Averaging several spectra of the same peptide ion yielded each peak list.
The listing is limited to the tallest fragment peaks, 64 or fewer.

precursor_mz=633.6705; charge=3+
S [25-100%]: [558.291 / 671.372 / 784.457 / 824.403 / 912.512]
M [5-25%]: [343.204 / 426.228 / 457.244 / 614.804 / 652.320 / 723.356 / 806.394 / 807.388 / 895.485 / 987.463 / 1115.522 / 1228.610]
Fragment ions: 343.20 y3, 426.23 b4, 457.24 y4, 558.29 y5, 614.80 b11(2+), 652.32 b6, 671.37 y6, 723.36 b7, 784.46 y7, 806.39 b8-H2O, 807.39 b8-H2O M+1, 824.40 b8, 895.49 y8-NH3, 912.51 y8, 987.46 b9, 1115.52 b10, 1228.61 b11
Peptide: KAPEPEATYQLLTNPAR (prob. 0.99)
Elemental formula: C84H135N23O27
Matched intensity: 100%
Bond coverage: 10 of 16

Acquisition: The sample was taken from Zea mays. How were the ions fragmented? By CID.